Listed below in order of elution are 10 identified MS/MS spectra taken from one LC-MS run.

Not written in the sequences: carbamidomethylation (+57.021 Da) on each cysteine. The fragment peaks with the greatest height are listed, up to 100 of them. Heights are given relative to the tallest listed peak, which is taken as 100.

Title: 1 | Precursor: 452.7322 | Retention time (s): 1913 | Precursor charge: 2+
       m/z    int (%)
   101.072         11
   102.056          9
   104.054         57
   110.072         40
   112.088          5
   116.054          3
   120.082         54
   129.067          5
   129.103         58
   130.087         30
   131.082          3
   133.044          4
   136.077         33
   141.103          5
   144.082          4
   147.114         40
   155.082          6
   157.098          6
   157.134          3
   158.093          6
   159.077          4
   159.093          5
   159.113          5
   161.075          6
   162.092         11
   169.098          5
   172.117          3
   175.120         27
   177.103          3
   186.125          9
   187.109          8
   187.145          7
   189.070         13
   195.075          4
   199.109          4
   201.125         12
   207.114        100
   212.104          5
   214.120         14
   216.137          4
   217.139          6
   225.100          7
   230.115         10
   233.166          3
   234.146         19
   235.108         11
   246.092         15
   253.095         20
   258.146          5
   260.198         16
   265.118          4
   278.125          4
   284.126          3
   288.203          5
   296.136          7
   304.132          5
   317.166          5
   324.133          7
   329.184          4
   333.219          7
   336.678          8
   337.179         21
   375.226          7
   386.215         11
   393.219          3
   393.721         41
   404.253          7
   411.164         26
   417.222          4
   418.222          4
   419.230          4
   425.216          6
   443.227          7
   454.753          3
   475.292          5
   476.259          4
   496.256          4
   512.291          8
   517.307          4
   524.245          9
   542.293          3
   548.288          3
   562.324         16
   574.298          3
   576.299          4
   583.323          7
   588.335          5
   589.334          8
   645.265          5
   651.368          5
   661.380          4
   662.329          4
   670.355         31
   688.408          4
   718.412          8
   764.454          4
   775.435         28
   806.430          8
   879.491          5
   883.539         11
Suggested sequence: SFSAHDLK (99%)
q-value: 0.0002
Identified fragments: 147.114 is y1, 260.198 is y2, 375.226 is y3, 512.291 is y4, 583.323 is y5, 670.355 is y6, 235.108 is b2, 645.265 is b6, 129.103 is y1-H2O, 130.087 is y1-NH3, 304.132 is b3-H2O, 207.114 is a2, 278.125 is int(SAH-H2O), 296.136 is int(SAH), 324.133 is int(AHD), 411.164 is int(SAHD), 110.072 is immonium H, 120.082 is immonium F

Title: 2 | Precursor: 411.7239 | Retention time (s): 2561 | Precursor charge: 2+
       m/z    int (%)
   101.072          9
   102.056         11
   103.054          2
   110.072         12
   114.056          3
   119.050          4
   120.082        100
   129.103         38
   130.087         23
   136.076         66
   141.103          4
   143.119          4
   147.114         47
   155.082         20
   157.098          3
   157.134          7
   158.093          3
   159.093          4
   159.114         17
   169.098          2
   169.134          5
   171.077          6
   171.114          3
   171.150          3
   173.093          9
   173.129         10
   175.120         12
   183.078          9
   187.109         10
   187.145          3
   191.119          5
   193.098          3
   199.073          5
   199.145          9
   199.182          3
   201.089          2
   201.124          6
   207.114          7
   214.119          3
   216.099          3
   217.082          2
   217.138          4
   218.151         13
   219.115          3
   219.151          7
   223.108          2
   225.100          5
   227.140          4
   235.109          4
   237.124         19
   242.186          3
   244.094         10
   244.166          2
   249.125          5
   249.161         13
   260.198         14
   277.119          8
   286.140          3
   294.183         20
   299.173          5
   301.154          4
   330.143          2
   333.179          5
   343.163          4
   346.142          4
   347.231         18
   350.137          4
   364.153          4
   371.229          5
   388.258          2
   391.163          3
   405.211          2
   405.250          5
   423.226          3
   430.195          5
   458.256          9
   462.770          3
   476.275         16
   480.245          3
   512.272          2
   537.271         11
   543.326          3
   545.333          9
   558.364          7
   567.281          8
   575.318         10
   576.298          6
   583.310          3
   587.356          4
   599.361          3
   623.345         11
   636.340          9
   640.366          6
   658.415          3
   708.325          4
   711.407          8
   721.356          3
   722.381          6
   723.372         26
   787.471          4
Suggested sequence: VSVNEFK (99%)
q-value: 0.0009
Identified fragments: 147.114 is y1, 294.183 is y2, 423.226 is y3, 537.271 is y4, 636.340 is y5, 723.372 is y6, 187.109 is b2, 129.103 is y1-H2O, 130.087 is y1-NH3, 405.211 is y3-H2O, 169.098 is b2-H2O, 159.114 is a2, 301.154 is int(SVN), 343.163 is int(VNE), 391.163 is int(NEF), 430.195 is int(SVNE), 102.056 is immonium E, 120.082 is immonium F

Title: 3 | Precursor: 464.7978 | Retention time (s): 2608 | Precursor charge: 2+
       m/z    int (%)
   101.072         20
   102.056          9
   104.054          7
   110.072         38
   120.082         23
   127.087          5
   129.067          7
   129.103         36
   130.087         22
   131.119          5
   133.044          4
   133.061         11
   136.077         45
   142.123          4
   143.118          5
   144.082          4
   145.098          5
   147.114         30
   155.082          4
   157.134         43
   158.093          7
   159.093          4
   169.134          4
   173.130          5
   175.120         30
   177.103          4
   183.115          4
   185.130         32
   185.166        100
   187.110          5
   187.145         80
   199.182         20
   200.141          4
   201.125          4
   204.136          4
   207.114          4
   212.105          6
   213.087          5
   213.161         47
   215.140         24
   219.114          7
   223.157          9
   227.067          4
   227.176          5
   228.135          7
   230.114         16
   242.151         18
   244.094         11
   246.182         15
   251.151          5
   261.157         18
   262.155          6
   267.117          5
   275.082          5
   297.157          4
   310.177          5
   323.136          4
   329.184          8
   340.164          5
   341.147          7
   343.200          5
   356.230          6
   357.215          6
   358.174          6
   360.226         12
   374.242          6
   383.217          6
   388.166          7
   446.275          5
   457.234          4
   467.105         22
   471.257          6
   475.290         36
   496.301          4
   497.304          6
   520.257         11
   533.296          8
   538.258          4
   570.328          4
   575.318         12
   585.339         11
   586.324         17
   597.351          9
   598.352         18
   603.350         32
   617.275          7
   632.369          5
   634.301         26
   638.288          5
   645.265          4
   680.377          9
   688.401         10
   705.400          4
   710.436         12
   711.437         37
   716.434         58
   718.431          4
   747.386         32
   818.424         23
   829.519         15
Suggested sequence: VLIQTQVK (99%)
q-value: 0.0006
Identified fragments: 147.114 is y1, 246.182 is y2, 374.242 is y3, 475.290 is y4, 603.350 is y5, 716.434 is y6, 829.519 is y7, 213.161 is b2, 129.103 is y1-H2O, 130.087 is y1-NH3, 356.230 is y3-H2O, 357.215 is y3-NH3, 585.339 is y5-H2O, 586.324 is y5-NH3, 185.166 is a2, 329.184 is int(TQV), 340.164 is int(QTQ-H2O), 343.200 is int(IQT), 358.174 is int(QTQ), 471.257 is int(IQTQ), 101.072 is immonium Q

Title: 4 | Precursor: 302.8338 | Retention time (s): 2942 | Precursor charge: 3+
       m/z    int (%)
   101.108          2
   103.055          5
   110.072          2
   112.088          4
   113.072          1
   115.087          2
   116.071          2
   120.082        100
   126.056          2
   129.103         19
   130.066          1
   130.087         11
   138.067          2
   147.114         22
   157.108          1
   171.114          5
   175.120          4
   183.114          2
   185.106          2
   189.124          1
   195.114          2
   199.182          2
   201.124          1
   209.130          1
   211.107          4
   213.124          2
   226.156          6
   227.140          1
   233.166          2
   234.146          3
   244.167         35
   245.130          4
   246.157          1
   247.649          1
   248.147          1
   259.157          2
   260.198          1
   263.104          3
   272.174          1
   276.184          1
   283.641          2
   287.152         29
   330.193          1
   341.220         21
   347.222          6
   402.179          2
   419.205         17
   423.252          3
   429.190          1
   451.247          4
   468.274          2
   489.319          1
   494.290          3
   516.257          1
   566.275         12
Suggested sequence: FRFDPPK (95%)
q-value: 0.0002
Identified fragments: 147.114 is y1, 244.167 is y2, 341.220 is y3, 171.114 is y3 2+, 451.247 is b3, 566.275 is b4, 283.641 is b4 2+, 129.103 is y1-H2O, 130.087 is y1-NH3, 226.156 is y2-H2O, 227.140 is y2-NH3, 287.152 is b2-NH3, 276.184 is a2, 423.252 is a3, 195.114 is int(PP), 263.104 is int(FD), 419.205 is int(RFD), 516.257 is int(RFDP), 101.108 is immonium K, 112.088 is immonium R-NH3, 120.082 is immonium F

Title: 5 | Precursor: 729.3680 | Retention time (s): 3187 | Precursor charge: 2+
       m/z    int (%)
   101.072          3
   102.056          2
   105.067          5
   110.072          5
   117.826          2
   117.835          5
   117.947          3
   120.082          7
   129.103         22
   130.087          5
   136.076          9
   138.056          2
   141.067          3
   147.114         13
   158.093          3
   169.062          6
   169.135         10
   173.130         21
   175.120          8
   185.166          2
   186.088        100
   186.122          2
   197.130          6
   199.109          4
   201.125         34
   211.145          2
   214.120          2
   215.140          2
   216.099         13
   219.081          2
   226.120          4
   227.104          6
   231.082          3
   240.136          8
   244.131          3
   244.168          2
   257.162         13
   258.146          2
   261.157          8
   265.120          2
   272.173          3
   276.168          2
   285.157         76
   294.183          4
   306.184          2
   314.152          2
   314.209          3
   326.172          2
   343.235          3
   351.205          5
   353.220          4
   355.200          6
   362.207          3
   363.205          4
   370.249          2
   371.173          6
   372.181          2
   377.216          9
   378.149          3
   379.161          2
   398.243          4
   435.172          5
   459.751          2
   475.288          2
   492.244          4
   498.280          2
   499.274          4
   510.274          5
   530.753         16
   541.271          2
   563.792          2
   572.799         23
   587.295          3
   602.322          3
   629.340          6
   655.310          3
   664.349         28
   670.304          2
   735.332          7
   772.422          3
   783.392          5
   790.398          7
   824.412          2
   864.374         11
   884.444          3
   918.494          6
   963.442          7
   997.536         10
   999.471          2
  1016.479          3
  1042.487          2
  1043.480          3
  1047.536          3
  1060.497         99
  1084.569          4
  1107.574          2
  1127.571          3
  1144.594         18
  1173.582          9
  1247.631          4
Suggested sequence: ANVLPVENEDTTR (99%)
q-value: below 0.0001
Identified fragments: 175.120 is y1, 276.168 is y2, 377.216 is y3, 492.244 is y4, 735.332 is y6, 864.374 is y7, 963.442 is y8, 1060.497 is y9, 530.753 is y9 2+, 1173.582 is y10, 587.295 is y10 2+, 186.088 is b2, 285.157 is b3, 398.243 is b4, 1042.487 is y9-H2O, 1043.480 is y9-NH3, 169.062 is b2-NH3, 158.093 is a2, 257.162 is a3, 370.249 is a4, 169.135 is int(PV-CO), 197.130 is int(PV), 211.145 is int(LP), 214.120 is int(NV), 326.172 is int(PVE), 102.056 is immonium E
Probably mixed in: SLLPEKGEELTNK (2+), giving 147.114 is y1, 201.125 is b2, 261.157 is y2, 314.209 is b3, 362.207 is y3, 475.288 is y4, 790.398 is y7, 918.494 is y8, 1047.536 is y9, 1144.594 is y10

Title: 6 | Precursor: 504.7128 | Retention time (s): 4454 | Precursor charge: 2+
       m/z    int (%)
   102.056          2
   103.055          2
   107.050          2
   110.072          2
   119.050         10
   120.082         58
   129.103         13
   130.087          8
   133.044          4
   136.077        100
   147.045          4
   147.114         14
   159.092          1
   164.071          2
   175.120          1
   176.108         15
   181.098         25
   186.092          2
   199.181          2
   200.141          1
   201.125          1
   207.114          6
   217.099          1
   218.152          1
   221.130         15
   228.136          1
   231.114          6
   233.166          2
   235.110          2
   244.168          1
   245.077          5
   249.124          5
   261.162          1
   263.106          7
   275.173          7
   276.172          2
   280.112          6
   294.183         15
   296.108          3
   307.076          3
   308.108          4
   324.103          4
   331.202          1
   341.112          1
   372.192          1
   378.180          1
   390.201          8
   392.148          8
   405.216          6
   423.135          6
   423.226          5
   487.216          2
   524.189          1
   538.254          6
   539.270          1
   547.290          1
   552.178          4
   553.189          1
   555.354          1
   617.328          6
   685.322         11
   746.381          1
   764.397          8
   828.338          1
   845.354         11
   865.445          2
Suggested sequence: YCFDEFK (99%)
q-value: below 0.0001
Identified fragments: 147.114 is y1, 294.183 is y2, 423.226 is y3, 538.254 is y4, 685.322 is y5, 845.354 is y6, 324.103 is b2, 129.103 is y1-H2O, 130.087 is y1-NH3, 276.172 is y2-H2O, 405.216 is y3-H2O, 296.108 is a2, 235.110 is int(FD-CO), 245.077 is int(DE), 263.106 is int(FD), 280.112 is int(CF-CO), 308.108 is int(CF), 392.148 is int(FDE), 423.135 is int(CFD), 552.178 is int(CFDE), 102.056 is immonium E, 120.082 is immonium F, 133.044 is immonium C(cam), 136.077 is immonium Y

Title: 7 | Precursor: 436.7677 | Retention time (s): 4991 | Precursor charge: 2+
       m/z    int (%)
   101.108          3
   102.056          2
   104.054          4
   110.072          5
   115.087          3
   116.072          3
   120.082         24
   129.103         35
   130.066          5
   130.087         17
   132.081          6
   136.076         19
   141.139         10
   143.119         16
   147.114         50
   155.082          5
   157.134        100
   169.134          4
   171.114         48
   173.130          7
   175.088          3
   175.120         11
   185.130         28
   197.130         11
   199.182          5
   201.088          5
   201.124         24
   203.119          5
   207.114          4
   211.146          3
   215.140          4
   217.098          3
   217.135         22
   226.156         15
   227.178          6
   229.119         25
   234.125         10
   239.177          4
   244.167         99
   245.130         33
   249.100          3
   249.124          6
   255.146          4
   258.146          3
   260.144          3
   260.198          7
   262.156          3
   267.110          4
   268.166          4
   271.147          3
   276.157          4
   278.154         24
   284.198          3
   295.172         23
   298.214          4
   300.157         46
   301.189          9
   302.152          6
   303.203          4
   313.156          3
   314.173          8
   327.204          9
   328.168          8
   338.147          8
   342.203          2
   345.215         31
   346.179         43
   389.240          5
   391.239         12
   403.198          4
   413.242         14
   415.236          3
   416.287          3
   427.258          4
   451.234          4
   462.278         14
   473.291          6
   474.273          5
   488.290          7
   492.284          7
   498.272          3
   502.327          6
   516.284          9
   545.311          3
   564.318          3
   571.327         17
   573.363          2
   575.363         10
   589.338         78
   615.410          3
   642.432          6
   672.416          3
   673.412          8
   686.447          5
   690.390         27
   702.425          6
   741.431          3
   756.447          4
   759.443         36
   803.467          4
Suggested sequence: IGLPFTPK (99%)
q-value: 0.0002
Identified fragments: 147.114 is y1, 244.167 is y2, 345.215 is y3, 492.284 is y4, 589.338 is y5, 295.172 is y5 2+, 702.425 is y6, 759.443 is y7, 171.114 is b2, 284.198 is b3, 129.103 is y1-H2O, 130.087 is y1-NH3, 226.156 is y2-H2O, 327.204 is y3-H2O, 474.273 is y4-H2O, 571.327 is y5-H2O, 741.431 is y7-H2O, 143.119 is a2, 268.166 is int(GLP), 328.168 is int(PFT-H2O), 346.179 is int(PFT), 415.236 is int(GLPF), 101.108 is immonium K, 120.082 is immonium F

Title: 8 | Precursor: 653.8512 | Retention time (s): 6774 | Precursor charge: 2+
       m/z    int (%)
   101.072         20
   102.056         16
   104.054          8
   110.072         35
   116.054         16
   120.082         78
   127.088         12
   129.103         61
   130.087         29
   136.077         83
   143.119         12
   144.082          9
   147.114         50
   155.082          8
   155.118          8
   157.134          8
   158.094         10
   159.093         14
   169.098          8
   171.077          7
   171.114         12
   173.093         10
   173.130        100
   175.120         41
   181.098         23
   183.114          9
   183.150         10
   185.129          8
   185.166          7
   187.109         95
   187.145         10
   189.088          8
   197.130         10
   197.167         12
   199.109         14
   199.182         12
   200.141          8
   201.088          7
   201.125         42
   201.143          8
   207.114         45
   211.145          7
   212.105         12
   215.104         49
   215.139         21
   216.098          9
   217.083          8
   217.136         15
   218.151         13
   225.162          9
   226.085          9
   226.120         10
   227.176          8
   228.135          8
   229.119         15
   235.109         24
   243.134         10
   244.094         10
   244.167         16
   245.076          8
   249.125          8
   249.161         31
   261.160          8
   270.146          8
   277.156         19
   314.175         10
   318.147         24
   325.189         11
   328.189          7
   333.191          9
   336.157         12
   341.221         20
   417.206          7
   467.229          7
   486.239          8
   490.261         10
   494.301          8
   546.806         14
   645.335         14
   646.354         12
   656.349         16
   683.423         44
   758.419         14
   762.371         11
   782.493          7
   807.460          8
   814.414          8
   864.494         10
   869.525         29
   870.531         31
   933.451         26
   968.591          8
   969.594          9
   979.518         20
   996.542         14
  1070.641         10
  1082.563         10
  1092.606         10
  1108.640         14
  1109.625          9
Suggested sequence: DVLDEFKEIAK (99%)
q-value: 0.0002
Identified fragments: 147.114 is y1, 218.151 is y2, 864.494 is y7, 979.518 is y8, 490.261 is y8 2+, 1092.606 is y9, 546.806 is y9 2+, 215.104 is b2, 328.189 is b3, 129.103 is y1-H2O, 130.087 is y1-NH3, 200.141 is y2-H2O, 201.125 is y2-NH3, 187.109 is a2, 645.335 is parent-NH3 2+, 314.175 is int(EIA), 102.056 is immonium E, 120.082 is immonium F

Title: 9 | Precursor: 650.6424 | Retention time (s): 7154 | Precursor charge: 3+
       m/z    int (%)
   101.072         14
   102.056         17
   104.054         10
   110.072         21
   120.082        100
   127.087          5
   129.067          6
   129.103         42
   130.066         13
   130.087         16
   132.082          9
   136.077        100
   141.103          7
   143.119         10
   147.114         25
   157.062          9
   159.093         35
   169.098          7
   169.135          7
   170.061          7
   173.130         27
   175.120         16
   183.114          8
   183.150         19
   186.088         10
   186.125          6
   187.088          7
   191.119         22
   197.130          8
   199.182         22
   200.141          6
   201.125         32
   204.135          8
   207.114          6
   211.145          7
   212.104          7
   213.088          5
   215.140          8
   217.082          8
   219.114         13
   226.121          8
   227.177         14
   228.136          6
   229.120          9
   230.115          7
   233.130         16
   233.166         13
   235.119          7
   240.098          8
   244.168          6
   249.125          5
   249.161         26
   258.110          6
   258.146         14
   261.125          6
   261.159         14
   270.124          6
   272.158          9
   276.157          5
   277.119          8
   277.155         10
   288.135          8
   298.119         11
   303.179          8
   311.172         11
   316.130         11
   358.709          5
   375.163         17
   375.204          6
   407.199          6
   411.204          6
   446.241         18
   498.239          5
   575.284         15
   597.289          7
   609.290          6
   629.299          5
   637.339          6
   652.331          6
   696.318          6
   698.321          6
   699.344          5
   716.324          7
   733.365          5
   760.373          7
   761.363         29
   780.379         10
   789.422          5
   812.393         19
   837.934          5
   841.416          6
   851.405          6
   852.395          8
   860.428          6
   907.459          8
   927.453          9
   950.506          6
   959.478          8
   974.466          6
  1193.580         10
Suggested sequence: EWLSEAPYNVWEANNK (99%)
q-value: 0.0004
Identified fragments: 147.114 is y1, 261.159 is y2, 375.204 is y3, 446.241 is y4, 575.284 is y5, 761.363 is y6, 860.428 is y7, 974.466 is y8, 316.130 is b2, 716.324 is b6, 129.103 is y1-H2O, 130.087 is y1-NH3, 609.290 is y10-NH3 2+, 298.119 is b2-H2O, 411.204 is b3-H2O, 498.239 is b4-H2O, 698.321 is b6-H2O, 102.056 is a1, 288.135 is a2, 136.077 is immonium Y, 159.093 is immonium W

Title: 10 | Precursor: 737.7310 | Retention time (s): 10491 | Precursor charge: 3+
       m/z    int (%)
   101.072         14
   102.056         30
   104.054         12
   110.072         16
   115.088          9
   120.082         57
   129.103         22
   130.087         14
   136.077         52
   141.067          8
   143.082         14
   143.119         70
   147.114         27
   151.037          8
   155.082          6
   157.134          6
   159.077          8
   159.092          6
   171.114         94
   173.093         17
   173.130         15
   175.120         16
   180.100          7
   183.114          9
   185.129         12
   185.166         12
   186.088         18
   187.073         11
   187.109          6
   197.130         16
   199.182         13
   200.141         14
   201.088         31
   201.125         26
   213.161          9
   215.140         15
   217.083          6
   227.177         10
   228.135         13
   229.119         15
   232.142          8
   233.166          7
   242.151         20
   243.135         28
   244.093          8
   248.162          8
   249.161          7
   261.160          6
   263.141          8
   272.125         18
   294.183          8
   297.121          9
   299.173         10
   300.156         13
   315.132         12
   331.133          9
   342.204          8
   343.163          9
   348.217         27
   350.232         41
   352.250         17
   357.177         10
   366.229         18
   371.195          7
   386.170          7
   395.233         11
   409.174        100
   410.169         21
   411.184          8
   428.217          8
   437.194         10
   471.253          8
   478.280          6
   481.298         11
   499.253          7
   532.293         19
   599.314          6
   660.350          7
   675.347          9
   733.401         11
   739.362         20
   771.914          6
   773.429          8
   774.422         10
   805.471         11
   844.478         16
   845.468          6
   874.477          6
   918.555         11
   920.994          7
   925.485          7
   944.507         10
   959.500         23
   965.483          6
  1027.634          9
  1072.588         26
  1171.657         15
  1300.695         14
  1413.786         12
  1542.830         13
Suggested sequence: VAAEANIELEVLDALQHFTK (99%)
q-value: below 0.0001
Identified fragments: 147.114 is y1, 248.162 is y2, 395.233 is y3, 532.293 is y4, 660.350 is y5, 773.429 is y6, 844.478 is y7, 959.500 is y8, 1072.588 is y9, 1171.657 is y10, 1300.695 is y11, 1413.786 is y12, 1542.830 is y13, 771.914 is y13 2+, 920.994 is y16 2+, 171.114 is b2, 242.151 is b3, 371.195 is b4, 129.103 is y1-H2O, 130.087 is y1-NH3, 471.253 is y8-H2O 2+, 143.119 is a2, 272.125 is int(AAE), 297.121 is int(EAN-H2O), 299.173 is int(ANI), 300.156 is int(LDA), 315.132 is int(EAN), 342.204 is int(LEV), 343.163 is int(AAEA), 357.177 is int(NIE), 386.170 is int(AEAN), 428.217 is int(EANI), 101.072 is immonium Q, 102.056 is immonium E, 110.072 is immonium H, 120.082 is immonium F

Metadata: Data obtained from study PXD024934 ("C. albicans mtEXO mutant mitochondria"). The origin of the sample is Candida albicans. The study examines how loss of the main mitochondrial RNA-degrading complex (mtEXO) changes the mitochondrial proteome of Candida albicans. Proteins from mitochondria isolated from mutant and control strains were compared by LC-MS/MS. The sample: material: isolated mitochondria; extract: FASP trypsin digest. The protein sample was treated with trypsin for digestion. Spectra from LTQ Orbitrap Elite, fragmentation method HCD.